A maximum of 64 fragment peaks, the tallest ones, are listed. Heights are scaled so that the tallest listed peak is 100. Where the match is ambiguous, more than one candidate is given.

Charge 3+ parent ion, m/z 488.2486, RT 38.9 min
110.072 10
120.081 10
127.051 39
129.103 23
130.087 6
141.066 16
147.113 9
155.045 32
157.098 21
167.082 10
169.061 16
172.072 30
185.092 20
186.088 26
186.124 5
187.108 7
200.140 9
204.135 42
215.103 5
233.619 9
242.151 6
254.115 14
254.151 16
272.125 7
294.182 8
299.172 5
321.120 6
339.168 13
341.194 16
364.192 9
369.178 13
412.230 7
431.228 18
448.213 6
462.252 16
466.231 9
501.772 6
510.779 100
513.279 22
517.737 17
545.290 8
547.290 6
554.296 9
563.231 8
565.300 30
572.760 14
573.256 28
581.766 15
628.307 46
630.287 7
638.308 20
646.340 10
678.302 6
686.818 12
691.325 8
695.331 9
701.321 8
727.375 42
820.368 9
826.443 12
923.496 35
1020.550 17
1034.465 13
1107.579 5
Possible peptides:
1. GNPSSPPVVDTAHGK (99%)
Modified residues: none
Chemical formula: C62H99N19O22
Monoisotopic mass: 1461.7212 Da
Bonds covered: 12 of 14
Protein: Carboxylesterase 1F (Ces1f, Q91WU0)
Location: 18-32
Observed mass: 1461.724 Da
Peaks accounted for:
110.072 10 immonium H
120.081 10 none
127.051 39 none
129.103 23 y1-H2O
130.087 6 y1-NH3
141.066 16 none
147.113 9 y1
155.045 32 b2-NH3
157.098 21 int(PS-CO)
167.082 10 int(PS-H2O)
169.061 16 none
172.072 30 b2
185.092 20 int(PS)
186.088 26 none
186.124 5 y2-H2O
187.108 7 y2-NH3
200.140 9 none
204.135 42 y2
215.103 5 int(VD)
233.619 9 none
242.151 6 none
254.115 14 int(PSS-H2O)
254.151 16 none
272.125 7 int(PSS)
294.182 8 int(PPV)
299.172 5 none
321.120 6 none
339.168 13 none
341.194 16 y3
364.192 9 y7 2+
369.178 13 int(PSSP)
412.230 7 y4
431.228 18 y13 3+
448.213 6 none
462.252 16 y9 2+
466.231 9 int(PSSPP)
501.772 6 y10-H2O 2+
510.779 100 y10 2+
513.279 22 y5
517.737 17 none
545.290 8 y11-H2O 2+
547.290 6 none
554.296 9 y11 2+
563.231 8 none
565.300 30 int(PSSPPV)
572.760 14 none
573.256 28 none
581.766 15 none
628.307 46 y6
630.287 7 none
638.308 20 none
646.340 10 y13 2+
678.302 6 none
686.818 12 none
691.325 8 none
695.331 9 none
701.321 8 none
727.375 42 y7
820.368 9 none
826.443 12 y8
923.496 35 y9
1020.550 17 y10
1034.465 13 none
1107.579 5 y11

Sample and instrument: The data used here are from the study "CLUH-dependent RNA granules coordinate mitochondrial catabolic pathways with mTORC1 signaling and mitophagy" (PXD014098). The sample was taken from Mus musculus. The sample: material: primary hepatocytes; genotype: liver-specific Cluh knockout. Digestion: trypsin. For these measurements the instrument was Q Exactive and fragmentation was done by HCD.